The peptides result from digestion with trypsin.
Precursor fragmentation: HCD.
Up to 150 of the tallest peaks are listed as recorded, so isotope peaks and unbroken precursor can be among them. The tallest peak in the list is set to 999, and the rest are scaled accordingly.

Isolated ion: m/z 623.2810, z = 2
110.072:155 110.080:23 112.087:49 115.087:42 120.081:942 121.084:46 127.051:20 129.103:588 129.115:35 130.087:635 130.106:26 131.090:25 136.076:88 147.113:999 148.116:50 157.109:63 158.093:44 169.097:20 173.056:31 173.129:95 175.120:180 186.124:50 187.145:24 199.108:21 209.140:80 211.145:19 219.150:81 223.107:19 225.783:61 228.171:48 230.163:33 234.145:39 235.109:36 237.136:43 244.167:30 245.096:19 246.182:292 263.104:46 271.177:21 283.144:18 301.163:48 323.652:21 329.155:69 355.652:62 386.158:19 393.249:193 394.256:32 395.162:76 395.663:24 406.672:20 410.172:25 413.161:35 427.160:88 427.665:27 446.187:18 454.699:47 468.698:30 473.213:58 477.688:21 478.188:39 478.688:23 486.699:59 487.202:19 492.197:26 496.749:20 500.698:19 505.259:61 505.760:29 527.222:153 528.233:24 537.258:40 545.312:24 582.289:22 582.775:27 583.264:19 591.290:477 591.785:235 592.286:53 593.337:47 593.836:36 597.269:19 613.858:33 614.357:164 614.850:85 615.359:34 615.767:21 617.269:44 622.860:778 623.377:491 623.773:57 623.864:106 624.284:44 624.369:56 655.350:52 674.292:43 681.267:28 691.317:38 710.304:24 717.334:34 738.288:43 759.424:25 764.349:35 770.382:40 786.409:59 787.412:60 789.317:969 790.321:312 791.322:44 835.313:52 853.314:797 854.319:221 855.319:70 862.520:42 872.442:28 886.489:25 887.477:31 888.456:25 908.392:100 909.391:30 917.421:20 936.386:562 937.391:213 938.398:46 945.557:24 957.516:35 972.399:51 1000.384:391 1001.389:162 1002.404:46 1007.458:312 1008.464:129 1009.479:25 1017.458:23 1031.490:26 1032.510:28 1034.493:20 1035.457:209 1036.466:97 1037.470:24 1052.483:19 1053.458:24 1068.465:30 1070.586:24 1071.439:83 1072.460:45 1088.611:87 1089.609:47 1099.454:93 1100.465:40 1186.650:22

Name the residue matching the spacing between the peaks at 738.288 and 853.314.
The spacing comes out at 115.026. That corresponds to aspartate (D), residue mass 115.027.

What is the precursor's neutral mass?
Mass (neutral) 1244.547 Da, computed as (m/z − 1.00728) × 2.

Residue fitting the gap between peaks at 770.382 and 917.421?
The separation is 147.039, consistent with methionine (M) with oxidation at residue mass 147.035.

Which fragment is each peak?
y1+ (147.11) | y2+ (246.18) | y3+ (393.25) | y5+ (655.35) | y6+ (770.38) | y7+ (917.42) | y8++ (537.26) | b2+ (173.06) | b3+ (329.16) | b6+ (738.29) | b7+ (853.31) | b7++ (427.16) | b8+ (1000.38) | b8++ (500.70) | b9+ (1099.45) | y1-H2O+ (129.10) | y1-NH3+ (130.09) | y2-H2O+ (228.17) | y8-CH4SO++ (505.26) | b5-CH4SO+ (527.22) | b6-CH4SO+ (674.29) | b7-CH4SO+ (789.32) | b7-H2O+ (835.31) | b8-CH4SO+ (936.39) | b9-CH4SO+ (1035.46) | a3+ (301.16) | int. DF-CO (235.11) | int. DF (263.10) | int. FDF (410.17) | immonium R-NH3 (112.09) | immonium F (120.08) | immonium R (129.12) | immonium F 13C (121.08) | y1-H2O+ 13C (130.11) | y1-NH3+ 13C (131.09) | y1+ 13C (148.12) | y3+ 13C (394.26) | b7++ 13C (427.67) | y8-CH4SO++ 13C (505.76) | b7-CH4SO+ 13C (790.32) | b7-CH4SO+ 13C2 (791.32) | b7+ 13C (854.32) | b7+ 13C2 (855.32) | b8-CH4SO+ 13C (937.39) | b8-CH4SO+ 13C2 (938.40) | b8+ 13C (1001.39) | b9-CH4SO+ 13C (1036.47) | b9-CH4SO+ 13C2 (1037.47) | b9+ 13C (1100.47)

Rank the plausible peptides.
GDRM(+15.99)DFDFVK
Certainty: secure, 99%
Could also be: none

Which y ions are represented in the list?
y1, y2, y3, y5, y6, y7 and y8.